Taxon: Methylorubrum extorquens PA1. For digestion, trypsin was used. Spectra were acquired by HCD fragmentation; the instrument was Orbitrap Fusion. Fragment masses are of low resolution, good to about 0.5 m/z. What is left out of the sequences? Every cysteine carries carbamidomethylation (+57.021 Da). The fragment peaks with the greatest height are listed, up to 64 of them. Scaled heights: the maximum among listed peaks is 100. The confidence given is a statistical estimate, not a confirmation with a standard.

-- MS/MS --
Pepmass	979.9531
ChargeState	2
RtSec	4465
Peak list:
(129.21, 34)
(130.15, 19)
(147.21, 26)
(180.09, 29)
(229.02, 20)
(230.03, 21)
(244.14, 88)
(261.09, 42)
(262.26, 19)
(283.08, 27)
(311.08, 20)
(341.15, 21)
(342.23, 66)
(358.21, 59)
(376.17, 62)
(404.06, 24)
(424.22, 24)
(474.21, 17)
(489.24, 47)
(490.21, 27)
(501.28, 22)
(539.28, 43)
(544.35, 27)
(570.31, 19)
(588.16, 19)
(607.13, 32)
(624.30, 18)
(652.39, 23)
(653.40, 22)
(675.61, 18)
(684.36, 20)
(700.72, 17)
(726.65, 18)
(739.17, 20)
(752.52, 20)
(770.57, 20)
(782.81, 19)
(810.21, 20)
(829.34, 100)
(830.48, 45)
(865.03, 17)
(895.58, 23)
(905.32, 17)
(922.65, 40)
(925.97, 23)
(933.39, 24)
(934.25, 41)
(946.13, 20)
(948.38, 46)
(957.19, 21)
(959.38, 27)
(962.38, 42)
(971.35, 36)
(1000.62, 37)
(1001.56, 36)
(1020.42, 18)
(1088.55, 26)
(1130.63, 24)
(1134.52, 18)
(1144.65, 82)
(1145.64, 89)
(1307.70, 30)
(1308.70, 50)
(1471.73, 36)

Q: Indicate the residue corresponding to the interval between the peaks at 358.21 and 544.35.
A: They sit 186.14 apart, and that matches tryptophan (W) (residue mass 186.08).

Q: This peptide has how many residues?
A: Length: 17 residues.

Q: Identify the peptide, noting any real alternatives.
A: LDLM[Oxidation]YYGSGNPSTWNPK
Assignment confidence: firm

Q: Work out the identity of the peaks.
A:
829.34: y7
244.14: y2
1144.65: y11
342.23: b3
358.21: y3
489.24: b4
830.48: y7 13C
1000.62: y9
971.35: prec-H2O^2+
129.21: y1-H2O
1307.70: y12
959.38: b8
544.35: y4
147.21: y1
1130.63: b10
652.39: b5
341.15: y3-NH3
229.02: b2
624.30: a5

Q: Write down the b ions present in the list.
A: b2, b3, b4, b5, b8 and b10.

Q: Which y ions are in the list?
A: y1, y2, y3, y4, y7, y9, y11 and y12.

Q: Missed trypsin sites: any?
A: No.